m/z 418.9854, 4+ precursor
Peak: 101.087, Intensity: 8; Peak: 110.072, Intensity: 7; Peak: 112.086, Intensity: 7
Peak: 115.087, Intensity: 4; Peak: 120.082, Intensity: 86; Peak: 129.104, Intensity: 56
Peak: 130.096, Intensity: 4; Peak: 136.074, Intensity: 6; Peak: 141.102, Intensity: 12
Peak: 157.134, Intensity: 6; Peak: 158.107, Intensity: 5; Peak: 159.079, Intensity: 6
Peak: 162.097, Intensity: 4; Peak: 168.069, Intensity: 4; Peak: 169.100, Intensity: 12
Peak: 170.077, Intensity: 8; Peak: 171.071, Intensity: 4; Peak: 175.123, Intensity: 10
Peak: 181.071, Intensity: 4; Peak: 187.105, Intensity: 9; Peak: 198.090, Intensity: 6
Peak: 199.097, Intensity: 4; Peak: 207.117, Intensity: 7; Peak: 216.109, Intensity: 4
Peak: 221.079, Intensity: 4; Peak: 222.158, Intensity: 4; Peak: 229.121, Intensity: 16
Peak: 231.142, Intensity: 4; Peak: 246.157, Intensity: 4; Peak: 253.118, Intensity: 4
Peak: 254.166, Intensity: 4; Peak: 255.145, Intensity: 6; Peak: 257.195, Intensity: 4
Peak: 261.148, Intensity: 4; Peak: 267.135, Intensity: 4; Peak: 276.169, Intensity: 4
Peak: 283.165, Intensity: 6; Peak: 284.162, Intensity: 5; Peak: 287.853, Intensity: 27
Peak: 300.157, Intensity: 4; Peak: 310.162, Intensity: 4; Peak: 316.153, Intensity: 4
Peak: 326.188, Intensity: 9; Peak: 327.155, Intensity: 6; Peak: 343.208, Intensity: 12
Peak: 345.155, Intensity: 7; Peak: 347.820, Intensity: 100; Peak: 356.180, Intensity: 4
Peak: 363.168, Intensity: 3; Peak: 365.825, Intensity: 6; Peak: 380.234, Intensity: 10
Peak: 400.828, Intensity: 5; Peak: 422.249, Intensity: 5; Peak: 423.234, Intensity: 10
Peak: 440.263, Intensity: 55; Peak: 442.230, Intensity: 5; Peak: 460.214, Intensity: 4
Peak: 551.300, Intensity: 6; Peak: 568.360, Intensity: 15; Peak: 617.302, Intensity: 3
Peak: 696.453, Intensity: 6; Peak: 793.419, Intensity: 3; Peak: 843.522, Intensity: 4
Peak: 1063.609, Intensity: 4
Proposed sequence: QSFPALDAFKKPPAR (prob. 99%)
Modifications: none | Molecular formula: C78H121N21O20 | Error: +1.7 ppm | Bonds covered: 8 of 14 | From protein: ATP-dependent dethiobiotin synthetase BioD (bioD, P46397) | Location: 210-224 | Precursor neutral mass: 1671.912 Da
Fragment matches:
m/z 120.082: imm. F
m/z 440.263: y4
m/z 568.360: y5
m/z 343.208: y3
m/z 423.234: y4-17
m/z 326.188: y3-17
m/z 112.086: imm. R-17
m/z 345.155: b3-18
m/z 198.090: b2-18
m/z 696.453: y6
m/z 422.249: y4-18
m/z 246.157: y2
m/z 843.522: y7
m/z 276.169: y5-17^2+
m/z 300.157: internal ALD
m/z 460.214: b4
m/z 363.168: b3

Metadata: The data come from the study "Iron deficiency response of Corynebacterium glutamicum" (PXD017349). The sample was obtained from Corynebacterium glutamicum ATCC 13032. enzyme=trypsin. The peptides were measured on TripleTOF 6600.